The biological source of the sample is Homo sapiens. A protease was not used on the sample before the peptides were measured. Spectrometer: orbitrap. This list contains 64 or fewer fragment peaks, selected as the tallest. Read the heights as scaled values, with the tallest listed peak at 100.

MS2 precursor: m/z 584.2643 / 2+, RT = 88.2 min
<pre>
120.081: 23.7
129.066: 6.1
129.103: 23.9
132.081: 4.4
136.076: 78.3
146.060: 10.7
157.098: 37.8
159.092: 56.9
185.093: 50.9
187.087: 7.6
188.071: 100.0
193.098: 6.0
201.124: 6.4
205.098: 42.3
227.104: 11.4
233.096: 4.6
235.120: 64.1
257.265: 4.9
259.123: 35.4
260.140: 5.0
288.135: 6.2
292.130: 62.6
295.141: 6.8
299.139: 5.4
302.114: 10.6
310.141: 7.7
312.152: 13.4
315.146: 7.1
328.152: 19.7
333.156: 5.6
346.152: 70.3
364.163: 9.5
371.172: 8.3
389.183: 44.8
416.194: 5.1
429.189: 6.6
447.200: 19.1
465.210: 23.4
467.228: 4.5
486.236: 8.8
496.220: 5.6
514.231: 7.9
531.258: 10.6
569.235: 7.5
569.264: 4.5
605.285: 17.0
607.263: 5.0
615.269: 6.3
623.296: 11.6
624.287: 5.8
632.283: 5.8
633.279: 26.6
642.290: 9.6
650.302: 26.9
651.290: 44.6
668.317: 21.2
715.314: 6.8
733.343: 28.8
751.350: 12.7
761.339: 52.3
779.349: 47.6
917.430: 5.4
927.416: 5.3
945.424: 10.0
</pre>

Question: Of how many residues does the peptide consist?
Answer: The peptide is 9 residues long.

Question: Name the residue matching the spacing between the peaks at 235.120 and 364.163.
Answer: The residue matching the gap of 129.043 is glutamate (E), residue mass 129.043.

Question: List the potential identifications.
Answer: HPETWQPSW
P(correct): 0.99

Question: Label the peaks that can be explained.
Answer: int PS-CO 157.098, immonium W 159.092, int PS 185.093, y1-H2O+ 187.087, y1+ 205.098, int PE 227.104, b2+ 235.120, int TW-CO 260.140, int TW 288.135, y2+ 292.130, int PET-H2O 310.141, int WQ 315.146, int PET 328.152, b3-H2O+ 346.152, b3+ 364.163, y3-H2O+ 371.172, y3+ 389.183, int TWQ 416.194, b4-H2O+ 447.200, b4+ 465.210, int PETW 514.231, a5+ 623.296, b5-H2O+ 633.279, int PETWQ 642.290, b5+ 651.290, a6+ 751.350, b6-H2O+ 761.339, b6+ 779.349, b8-H2O+ 945.424

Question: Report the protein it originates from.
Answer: Ubiquitin-conjugating enzyme E2 J1 (UBE2J1, Q9Y385), residues 98 to 106.

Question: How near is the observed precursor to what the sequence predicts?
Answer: Calculated m/z: 584.2645; error: -0.4 ppm.

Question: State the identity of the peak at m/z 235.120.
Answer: m/z 235.120 = b2+; the first 2 residues (HP), charge 1+.